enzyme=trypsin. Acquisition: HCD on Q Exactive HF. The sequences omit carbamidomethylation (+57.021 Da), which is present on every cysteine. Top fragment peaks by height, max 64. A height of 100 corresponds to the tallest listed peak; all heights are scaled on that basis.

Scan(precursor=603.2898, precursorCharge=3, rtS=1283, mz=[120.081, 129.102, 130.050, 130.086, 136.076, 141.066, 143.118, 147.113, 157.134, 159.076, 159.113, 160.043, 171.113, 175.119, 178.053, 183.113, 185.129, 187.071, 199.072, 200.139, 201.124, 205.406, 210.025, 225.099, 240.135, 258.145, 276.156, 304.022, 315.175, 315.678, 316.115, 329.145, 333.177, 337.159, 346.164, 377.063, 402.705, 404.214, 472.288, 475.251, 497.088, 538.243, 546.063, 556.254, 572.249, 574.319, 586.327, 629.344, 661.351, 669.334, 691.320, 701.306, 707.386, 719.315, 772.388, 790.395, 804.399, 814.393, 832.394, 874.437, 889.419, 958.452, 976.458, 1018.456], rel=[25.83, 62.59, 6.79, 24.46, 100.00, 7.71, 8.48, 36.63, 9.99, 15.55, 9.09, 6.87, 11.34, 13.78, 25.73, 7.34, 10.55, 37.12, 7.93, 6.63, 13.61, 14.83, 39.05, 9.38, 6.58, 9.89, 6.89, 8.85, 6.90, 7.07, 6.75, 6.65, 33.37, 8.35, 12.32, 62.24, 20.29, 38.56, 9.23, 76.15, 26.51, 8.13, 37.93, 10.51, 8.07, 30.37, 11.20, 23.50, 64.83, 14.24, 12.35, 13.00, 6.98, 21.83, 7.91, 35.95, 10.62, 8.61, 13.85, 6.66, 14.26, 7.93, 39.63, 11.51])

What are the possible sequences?
  YPSHSFIGEESVAAGEK, probability 0.99

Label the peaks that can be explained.
147.113 (y1), 276.156 (y2), 333.177 (y3), 404.214 (y4), 475.251 (y5), 574.319 (y6), 661.351 (y7), 790.395 (y8), 976.458 (y10), 572.249 (b5), 719.315 (b6), 832.394 (b7), 889.419 (b8), 1018.456 (b9), 129.102 (y1-H2O), 130.086 (y1-NH3), 258.145 (y2-H2O), 772.388 (y8-H2O), 958.452 (y10-H2O), 701.306 (b6-H2O), 814.393 (b7-H2O), 691.320 (a6), 804.399 (a7), 143.118 (int(IG-CO)), 159.076 (int(GE-CO)), 171.113 (int(IG)), 187.071 (int(GE)), 225.099 (int(SH)), 316.115 (int(GEE)), 329.145 (int(AAGE)), 556.254 (int(PSHSF)), 669.334 (int(PSHSFI)), 120.081 (immonium F), 136.076 (immonium Y)

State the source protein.
Inositol monophosphatase 1 (IMPA1, P29218), residues 62 to 78.

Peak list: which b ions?
b5, b6, b7, b8 and b9.

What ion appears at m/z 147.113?
What appears at m/z 147.113 is y1, namely the last residue (K), charge 1+.

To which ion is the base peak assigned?
For m/z 136.076, the assignment is immonium Y: the immonium ion of tyrosine.